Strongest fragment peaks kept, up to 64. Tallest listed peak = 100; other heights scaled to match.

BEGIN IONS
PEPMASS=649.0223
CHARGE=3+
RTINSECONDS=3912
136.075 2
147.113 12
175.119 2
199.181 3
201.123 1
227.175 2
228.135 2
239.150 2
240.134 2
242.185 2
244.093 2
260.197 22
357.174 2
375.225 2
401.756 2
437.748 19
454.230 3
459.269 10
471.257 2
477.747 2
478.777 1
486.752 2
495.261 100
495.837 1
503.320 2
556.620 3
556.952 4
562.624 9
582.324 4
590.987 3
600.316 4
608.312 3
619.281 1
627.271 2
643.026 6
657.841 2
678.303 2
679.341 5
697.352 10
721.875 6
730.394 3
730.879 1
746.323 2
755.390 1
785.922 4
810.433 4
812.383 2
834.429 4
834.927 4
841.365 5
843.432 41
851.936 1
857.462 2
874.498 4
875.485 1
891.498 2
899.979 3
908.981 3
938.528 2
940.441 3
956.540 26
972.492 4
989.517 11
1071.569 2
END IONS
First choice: LIGRRYDDPEVQKDIK (almost certain)
PTMs: none
Chemical formula: C85H141N25O27
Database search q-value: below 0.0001
From protein: Stress-70 protein, mitochondrial (HSPA9, P38646)
Location: 123-138
Species: Homo sapiens
Measured neutral mass: 1944.045 Da
Fragment ions: y1 147.113, y2 260.197, y3 375.225, y4 503.320, y8 956.540, y8²⁺ 478.777, y9 1071.569, b2 227.175, b7 874.498, b7²⁺ 437.748, b8 989.517, b8²⁺ 495.261, b10²⁺ 608.312, b11²⁺ 657.841, b12²⁺ 721.875, b13²⁺ 785.922, b14²⁺ 843.432, b15²⁺ 899.979, y2-H2O 242.185, y8-H2O 938.528, b7-NH3 857.462, b8-NH3 972.492, b8-NH3²⁺ 486.752, b14-H2O²⁺ 834.429, b14-NH3²⁺ 834.927, a2 199.181, parent-H2O³⁺ 643.026, VQ internal 228.135, EVQ internal 357.174, PEVQ internal 454.230, VQKD internal 471.257, PEVQK internal 582.324, PEVQKD internal 697.352, imm(Y) 136.075

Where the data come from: The study covers Homo sapiens and Mus musculus. The peptides result from digestion with trypsin. Instrument used: Q Exactive.